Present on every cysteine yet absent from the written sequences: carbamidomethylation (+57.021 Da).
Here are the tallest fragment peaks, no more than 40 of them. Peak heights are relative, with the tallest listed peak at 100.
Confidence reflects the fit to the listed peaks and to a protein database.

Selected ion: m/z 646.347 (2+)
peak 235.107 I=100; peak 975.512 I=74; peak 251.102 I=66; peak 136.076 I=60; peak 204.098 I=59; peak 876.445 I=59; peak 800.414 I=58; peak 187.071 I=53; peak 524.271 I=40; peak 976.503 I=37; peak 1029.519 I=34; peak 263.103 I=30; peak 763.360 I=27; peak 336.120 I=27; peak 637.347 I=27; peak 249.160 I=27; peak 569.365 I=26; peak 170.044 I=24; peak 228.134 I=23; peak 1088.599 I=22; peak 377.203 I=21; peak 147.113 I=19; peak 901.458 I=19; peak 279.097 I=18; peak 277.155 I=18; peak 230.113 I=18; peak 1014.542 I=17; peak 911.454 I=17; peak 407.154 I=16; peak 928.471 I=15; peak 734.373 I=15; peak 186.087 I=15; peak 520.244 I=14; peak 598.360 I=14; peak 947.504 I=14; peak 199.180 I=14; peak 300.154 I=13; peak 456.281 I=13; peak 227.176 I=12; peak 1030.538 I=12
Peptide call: DYGALKDIVINA
Probability correct: 0.99
Molecular formula: C58H94N14O19
Monoisotopic mass: 1290.6820 Da
Bond coverage: 8 of 11
Organism: Cricetulus griseus
Measured neutral mass: 1290.679 Da
Stretches of unproven order: D1-Y2, K6-D7, N11-A12
Interpreted peaks: 136.076: imm. Y, 186.087: y2-H2O, 187.071: y2-NH3, 204.098: y2, 228.134: internal-IN, 251.102: a2, 279.097: b2, 300.154: y3-NH3, 336.120: b3, 407.154: b4, 456.281: internal-KDIV, 520.244: b5, 637.347: precursor-H2O(2+), 763.360: b7, 876.445: b8, 975.512: b9, 1088.599: b10

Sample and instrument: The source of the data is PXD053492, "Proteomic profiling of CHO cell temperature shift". This one is from Cricetulus griseus. Recorded for this sample: strain: CHO-K1 (monoclonal antibody producing); material: cells; medium: SFM-II; treatment: 37 °C (no shift). Peptides were produced with trypsin as the protease. Instrument: Orbitrap Eclipse, HCD.